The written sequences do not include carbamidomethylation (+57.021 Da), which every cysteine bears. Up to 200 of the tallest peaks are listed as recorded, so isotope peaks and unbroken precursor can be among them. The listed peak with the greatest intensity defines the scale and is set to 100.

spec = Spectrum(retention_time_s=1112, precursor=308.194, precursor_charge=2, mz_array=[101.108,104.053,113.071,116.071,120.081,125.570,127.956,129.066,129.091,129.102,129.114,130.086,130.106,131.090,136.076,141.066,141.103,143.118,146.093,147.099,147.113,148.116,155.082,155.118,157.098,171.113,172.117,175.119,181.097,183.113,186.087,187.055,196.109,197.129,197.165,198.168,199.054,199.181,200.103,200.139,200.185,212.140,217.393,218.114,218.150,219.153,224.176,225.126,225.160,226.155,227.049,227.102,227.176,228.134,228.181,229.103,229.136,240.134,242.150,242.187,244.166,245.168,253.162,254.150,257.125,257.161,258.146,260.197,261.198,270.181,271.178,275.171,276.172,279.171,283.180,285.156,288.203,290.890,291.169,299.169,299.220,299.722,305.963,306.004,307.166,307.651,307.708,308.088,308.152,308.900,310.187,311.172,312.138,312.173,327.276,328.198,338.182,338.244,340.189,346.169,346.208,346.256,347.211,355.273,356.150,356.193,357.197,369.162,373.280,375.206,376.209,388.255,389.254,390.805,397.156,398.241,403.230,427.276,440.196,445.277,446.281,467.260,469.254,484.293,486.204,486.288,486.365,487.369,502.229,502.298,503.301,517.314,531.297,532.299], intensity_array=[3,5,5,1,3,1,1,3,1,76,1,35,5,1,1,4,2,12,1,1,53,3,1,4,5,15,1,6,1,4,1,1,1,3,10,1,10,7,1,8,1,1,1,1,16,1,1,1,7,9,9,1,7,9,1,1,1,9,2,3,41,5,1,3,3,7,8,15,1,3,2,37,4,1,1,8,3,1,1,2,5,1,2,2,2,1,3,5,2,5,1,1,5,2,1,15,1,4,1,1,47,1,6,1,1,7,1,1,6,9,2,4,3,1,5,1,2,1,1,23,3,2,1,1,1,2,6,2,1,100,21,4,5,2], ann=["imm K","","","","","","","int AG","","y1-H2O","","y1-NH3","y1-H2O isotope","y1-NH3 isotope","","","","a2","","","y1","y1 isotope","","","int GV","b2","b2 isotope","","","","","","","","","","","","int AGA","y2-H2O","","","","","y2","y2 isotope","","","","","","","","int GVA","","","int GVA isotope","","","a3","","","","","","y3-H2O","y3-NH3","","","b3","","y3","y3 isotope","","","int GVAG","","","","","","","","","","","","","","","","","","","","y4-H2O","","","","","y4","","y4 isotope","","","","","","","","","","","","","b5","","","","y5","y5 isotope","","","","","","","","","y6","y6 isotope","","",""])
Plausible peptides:
1. LGVAGAK (prob. 99%)
Formula: C27H50N8O8
Calculated mass: 614.3752 Da
Bonds covered: 6 of 6
Protein match: Cell wall binding protein cwp2 (cwp2, Q183M5)
Location: 219-225
Measured neutral mass: 614.373 Da
Order not shown by the fragments: none

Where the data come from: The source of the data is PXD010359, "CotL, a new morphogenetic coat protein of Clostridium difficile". The sample analysed here came from Clostridioides difficile 630. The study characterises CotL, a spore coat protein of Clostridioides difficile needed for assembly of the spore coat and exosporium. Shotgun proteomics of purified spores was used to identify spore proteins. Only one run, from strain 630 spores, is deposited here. Sample conditions: strain: 630; material: spores; extract: total spore proteins, urea 8 M. For digestion, trypsin was used. The measurements used Q Exactive HF as the mass spectrometer and HCD for fragmentation.